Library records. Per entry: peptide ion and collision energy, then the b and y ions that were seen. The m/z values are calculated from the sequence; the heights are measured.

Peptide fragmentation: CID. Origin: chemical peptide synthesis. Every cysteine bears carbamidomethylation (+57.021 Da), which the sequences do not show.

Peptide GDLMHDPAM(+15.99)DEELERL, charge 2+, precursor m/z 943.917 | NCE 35
286.140	1	b3
288.203	2	y2
417.180	3	b4
417.246	3	y3
419.182	1	b8++
530.330	6	y4
550.213	1	b10++
554.239	15	b5
561.261	1	y9++
609.787	3	y10++
659.372	5	y5
667.301	2	y11++
669.266	75	b6
679.255	2	b12++
735.797	35	b13++
735.830	35	y12++
766.319	2	b7
788.415	21	y6
800.319	1	b14++
801.350	11	y13++
837.356	5	b8
857.892	46	y14++
878.369	13	b15++
903.442	15	y7
915.406	7	y15++
984.391	3	b9
1050.477	4	y8
1099.418	13	b10
1121.514	3	y9
1218.567	100	y10
1228.461	3	b11
1333.594	30	y11
1357.504	5	b12
1470.588	11	b13
1470.653	11	y12
1599.630	2	b14
1601.693	1	y13
1829.804	1	y15

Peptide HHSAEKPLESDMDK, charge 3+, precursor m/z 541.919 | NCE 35
181.582	1	b3++
197.094	1	y3++
217.101	1	b4++
262.140	2	y2
275.125	31	b2
281.622	2	b5++
298.123	2	y5++
362.157	2	b3
362.645	2	y6++
393.180	21	y3
394.196	7	b7++
419.187	2	y7++
433.194	3	b4
450.738	8	b8++
467.713	66	y8++
508.207	4	y4
515.259	11	b9++
558.775	4	b10++
562.237	17	b5
595.239	10	y5
596.282	6	y10++
616.289	23	b11++
631.800	12	y11++
675.316	100	y12++
681.809	6	b12++
690.332	24	b6
724.282	21	y6
739.322	33	b13++
743.846	32	y13++
787.385	1	b7
837.366	7	y7
900.469	1	b8
934.419	25	y8
1029.511	1	b9
1062.514	1	y9
1116.543	1	b10
1191.556	1	y10
1231.570	1	b11
1262.593	1	y11

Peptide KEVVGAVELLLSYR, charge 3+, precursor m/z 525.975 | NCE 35
169.595	1	y2++
175.119	2	y1
179.110	1	b3++
213.111	1	y3++
228.644	1	b4++
257.155	1	b5++
258.145	1	b2
269.653	3	y4++
292.674	1	b6++
326.195	5	y5++
338.182	52	y2
342.208	2	b7++
357.213	3	b3
382.737	7	y6++
406.729	8	b8++
425.214	85	y3
447.258	4	y7++
456.282	11	b4
463.271	24	b9++
513.303	4	b5
532.311	1	y9++
538.298	100	y4
576.355	58	b11++
584.340	9	b6
619.871	85	b12++
651.382	25	y5
683.409	7	b7
701.403	5	b13++
724.411	2	y13++
764.466	5	y6
812.451	12	b8
893.509	3	y7
925.535	12	b9
992.578	1	y8
1038.619	4	b10
1063.615	1	y9

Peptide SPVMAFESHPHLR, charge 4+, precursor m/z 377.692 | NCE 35
144.605	1	y2++
175.119	2	y1
185.092	3	b2
213.135	1	y3++
220.463	1	y5+++
249.473	20	y6+++
261.661	8	y4++
284.160	6	b3
288.203	2	y2
292.488	3	y7+++
330.190	7	y5++
341.510	61	y8+++
365.189	6	y9+++
407.522	1	b11+++
408.870	8	y10+++
415.201	16	b4
425.262	2	y3
438.228	100	y7++
441.892	17	y11+++
445.217	2	b12+++
486.238	48	b5
493.724	8	b9++
511.762	54	y8++
522.315	28	y4
542.250	1	b10++
547.281	26	y9++
610.779	1	b11++
612.801	2	y10++
633.307	6	b6
659.374	1	y5
662.335	1	y11++
746.406	1	y6
762.349	1	b7
849.381	1	b8

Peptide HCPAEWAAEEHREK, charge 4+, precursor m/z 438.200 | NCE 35
144.757	1	y3+++
147.113	1	y1
198.078	3	b3++
233.458	16	y5+++
233.597	16	b4++
276.155	1	y2
285.161	1	y4++
298.097	18	b2
298.118	18	b5++
300.151	1	y7+++
323.830	5	y8+++
349.683	1	y5++
385.856	50	y9+++
391.158	17	b6++
395.150	9	b3
414.204	6	y6++
426.677	16	b7++
428.870	18	y10+++
432.257	13	y3
449.723	37	y7++
452.549	1	y11+++
462.195	1	b8++
466.187	21	b4
485.241	76	y8++
492.214	1	b12+++
535.228	2	b13+++
538.244	1	y13+++
569.315	3	y4
578.281	100	y9++
591.238	1	b10++
595.229	28	b5
642.802	15	y10++
698.358	1	y5
781.309	2	b6
827.401	1	y6
852.346	1	b7
898.438	1	y7
969.475	1	y8

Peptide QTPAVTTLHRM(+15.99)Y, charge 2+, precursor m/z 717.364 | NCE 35
230.114	1	b2
327.166	1	b3
329.117	2	y2
398.203	1	b4
469.232	2	y7++
475.259	1	b9++
485.218	12	y3
497.272	2	b5
518.766	3	y8++
553.309	2	b10++
554.284	1	y9++
598.320	2	b6
602.811	100	y10++
622.277	12	y4
626.827	5	b11++
653.335	7	y11++
699.367	63	b7
735.361	5	y5
812.451	2	b8
836.408	8	y6
937.456	18	y7
949.510	4	b9
1036.524	3	y8
1105.611	2	b10
1107.562	1	y9
1204.614	16	y10
1252.647	1	b11
1305.662	1	y11